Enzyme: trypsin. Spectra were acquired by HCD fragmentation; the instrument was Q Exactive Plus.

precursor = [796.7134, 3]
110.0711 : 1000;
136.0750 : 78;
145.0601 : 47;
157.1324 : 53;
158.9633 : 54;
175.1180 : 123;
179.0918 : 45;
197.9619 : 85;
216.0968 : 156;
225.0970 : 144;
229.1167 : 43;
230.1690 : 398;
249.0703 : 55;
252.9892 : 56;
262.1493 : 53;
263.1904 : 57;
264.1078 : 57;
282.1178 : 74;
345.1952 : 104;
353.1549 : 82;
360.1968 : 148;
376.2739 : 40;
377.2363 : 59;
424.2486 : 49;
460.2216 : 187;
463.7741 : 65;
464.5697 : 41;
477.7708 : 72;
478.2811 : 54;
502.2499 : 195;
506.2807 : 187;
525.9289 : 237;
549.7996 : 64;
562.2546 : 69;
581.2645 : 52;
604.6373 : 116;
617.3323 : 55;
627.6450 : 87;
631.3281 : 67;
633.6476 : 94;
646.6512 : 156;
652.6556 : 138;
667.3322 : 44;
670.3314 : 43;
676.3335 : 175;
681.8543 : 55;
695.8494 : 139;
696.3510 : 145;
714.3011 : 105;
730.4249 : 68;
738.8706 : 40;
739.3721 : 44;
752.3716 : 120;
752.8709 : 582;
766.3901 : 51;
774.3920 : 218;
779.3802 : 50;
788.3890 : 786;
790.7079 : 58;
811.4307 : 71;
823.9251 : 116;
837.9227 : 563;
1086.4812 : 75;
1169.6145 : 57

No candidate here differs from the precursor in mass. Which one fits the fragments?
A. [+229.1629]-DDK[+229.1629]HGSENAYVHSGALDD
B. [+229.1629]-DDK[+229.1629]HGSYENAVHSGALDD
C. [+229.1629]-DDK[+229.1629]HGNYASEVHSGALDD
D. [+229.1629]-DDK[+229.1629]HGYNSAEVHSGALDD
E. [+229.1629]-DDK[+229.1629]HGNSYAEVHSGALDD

The answer is B.

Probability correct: 99%
Ions assigned: {"110.0711": "H immonium", "136.0750": "Y immonium", "145.0601": "int GS", "216.0968": "int SGA", "225.0970": "int HS", "229.1167": "int LD", "230.1690": "tag ion", "249.0703": "y2", "264.1078": "int HGS-H2O", "282.1178": "int HGS", "345.1952": "b1", "353.1549": "int HSGA", "460.2216": "b2", "477.7708": "b4²⁺", "506.2807": "b5²⁺", "549.7996": "b6²⁺", "631.3281": "b7²⁺", "695.8494": "b8²⁺", "696.3510": "b8²⁺ 13C", "714.3011": "y7", "752.8709": "b9²⁺", "779.3802": "b10-H2O²⁺", "788.3890": "b10²⁺", "790.7079": "p-H2O³⁺", "837.9227": "b11²⁺"}